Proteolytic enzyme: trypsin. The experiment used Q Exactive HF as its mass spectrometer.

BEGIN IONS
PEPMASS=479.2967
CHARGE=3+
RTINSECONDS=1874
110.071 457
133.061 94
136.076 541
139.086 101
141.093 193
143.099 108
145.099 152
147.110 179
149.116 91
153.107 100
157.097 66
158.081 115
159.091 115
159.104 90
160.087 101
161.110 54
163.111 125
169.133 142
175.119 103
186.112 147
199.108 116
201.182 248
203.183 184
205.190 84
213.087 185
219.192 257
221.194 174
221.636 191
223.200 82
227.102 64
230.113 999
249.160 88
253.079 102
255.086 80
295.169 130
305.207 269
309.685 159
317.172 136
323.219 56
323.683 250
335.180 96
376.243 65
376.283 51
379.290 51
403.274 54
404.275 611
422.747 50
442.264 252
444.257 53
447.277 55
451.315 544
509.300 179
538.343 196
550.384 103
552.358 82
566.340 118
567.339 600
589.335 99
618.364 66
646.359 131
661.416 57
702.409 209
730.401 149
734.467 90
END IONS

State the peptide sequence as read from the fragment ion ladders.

Precursor m/z = 479.2967, charge = 3+, neutral mass = 1434.868 Da.

The y series goes from the C-terminus, and its starting value is water plus a proton (19.018):
y1 451.315: +432.297 = K(+304.21)
y2 538.343: +87.028 = S
y4 734.467: +196.124 = tentatively P + V, order unknown
Between the last y ion and the whole peptide (MH+): 701.41 = an unassigned stretch

b ions: N-terminus first, starting mass one proton (1.007):
b1 442.264: +441.257 = H with the terminal +304.21
b2 589.335: +147.071 = F
b3 702.409: +113.074 = L/I

So far the sequence reads (+304.21)-HFL[196.124 Da]SK(+304.21), with masses in place of the unread parts. Leu and Ile weigh the same, so both are written L.

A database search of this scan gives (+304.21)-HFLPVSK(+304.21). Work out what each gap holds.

PV accounts for the 196.124 gap (calc. 196.121).
Its calculated mass is 1434.881 Da, and the precursor gives 1434.868.

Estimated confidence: 0.90
Explained peaks: 110.071 (H immonium); 221.636 (b1²⁺); 295.169 (b2²⁺); 305.207 (cleaved tag); 442.264 (b1); 451.315 (y1); 538.343 (y2); 589.335 (b2); 702.409 (b3); 734.467 (y4)